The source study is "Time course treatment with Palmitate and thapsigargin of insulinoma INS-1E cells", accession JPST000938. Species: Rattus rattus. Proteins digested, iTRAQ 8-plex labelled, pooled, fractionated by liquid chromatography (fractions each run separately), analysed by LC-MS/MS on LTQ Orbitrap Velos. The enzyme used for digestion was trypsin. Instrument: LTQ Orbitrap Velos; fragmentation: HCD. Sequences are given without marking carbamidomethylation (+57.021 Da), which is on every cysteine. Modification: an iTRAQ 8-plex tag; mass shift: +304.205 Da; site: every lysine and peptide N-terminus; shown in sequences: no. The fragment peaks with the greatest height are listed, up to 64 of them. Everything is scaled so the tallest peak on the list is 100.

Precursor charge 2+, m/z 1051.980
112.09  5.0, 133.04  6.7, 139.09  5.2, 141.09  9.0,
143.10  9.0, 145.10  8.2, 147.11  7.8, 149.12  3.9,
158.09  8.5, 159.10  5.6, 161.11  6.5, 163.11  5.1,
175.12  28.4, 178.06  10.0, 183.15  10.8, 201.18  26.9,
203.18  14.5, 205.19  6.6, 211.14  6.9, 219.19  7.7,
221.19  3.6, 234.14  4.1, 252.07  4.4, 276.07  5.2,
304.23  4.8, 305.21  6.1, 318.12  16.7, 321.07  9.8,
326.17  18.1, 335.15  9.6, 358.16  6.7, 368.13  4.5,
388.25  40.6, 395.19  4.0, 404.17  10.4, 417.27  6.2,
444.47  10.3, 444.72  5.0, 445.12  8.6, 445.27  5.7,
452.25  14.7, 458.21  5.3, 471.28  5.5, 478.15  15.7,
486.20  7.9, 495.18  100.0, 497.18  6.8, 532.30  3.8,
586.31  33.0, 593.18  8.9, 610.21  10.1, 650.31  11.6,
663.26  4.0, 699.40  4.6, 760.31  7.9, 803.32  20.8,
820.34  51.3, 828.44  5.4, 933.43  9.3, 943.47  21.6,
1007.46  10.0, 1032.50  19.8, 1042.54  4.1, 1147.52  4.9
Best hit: M[Oxidation]M[Oxidation]DLEDVIPLDCCR (confidence 99%)
Explained intensity: 55%
Neutral mass: 2101.945 Da
Order not fixed by the main ion series: M2-E5, P9-L10
Annotated peaks: 112.09 imm R-NH3, 133.04 imm C(cam), 158.09 y1-NH3+, 175.12 y1+, 183.15 internal IP-CO, 211.14 internal IP, 276.07 internal DC, 305.21 whole tag, 318.12 y2-NH3+, 321.07 internal CC, 326.17 internal PLD, 335.15 y2+, 358.16 internal DLE, 452.25 b1+, 478.15 y3-NH3+, 486.20 internal PLDC, 495.18 y3+, 593.18 y4-NH3+, 610.21 y4+, 650.31 b3-CH4SO+, 803.32 y6-NH3+, 820.34 y6+, 933.43 y7+, 1007.46 b6-CH4SO+, 1032.50 y8+, 1147.52 y9+